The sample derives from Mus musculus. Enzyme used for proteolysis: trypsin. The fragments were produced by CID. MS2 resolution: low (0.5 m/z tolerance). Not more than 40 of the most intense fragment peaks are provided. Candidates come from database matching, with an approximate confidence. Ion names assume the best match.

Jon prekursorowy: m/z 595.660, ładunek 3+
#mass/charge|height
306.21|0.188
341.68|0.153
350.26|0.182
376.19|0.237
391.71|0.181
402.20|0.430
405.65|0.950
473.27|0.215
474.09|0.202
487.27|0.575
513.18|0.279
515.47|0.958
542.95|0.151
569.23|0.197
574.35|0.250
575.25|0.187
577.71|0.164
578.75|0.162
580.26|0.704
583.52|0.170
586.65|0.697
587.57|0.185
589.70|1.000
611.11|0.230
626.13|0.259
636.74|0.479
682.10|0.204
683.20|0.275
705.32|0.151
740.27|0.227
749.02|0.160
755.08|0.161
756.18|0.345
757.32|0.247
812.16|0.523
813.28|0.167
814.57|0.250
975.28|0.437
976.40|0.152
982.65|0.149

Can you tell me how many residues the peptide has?
Peptide length = 13 residues.

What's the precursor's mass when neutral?
1783.958 Da; that is (m/z − 1.00728) times 3.

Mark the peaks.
{"306.21": "b3(2+)", "341.68": "b4(2+)", "405.65": "b5(2+)", "487.27": "b6(2+)", "513.18": "y4", "515.47": "b7(2+)", "580.26": "b8(2+)", "589.70": "parent-18(3+)", "611.11": "b3", "626.13": "y5", "636.74": "b9(2+)", "682.10": "b4", "755.08": "y6", "812.16": "y7", "813.28": "y7+i", "975.28": "y8", "976.40": "y8+i"}

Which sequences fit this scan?
[TMT6plex]-MLHAQYGELIQPR
Assignment confidence: 99%

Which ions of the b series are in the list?
b3, b4, b5, b6, b7, b8 and b9.

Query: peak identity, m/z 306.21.
The m/z 306.21 peak is b3(2+), meaning the first 3 residues (MLH), charge 2+.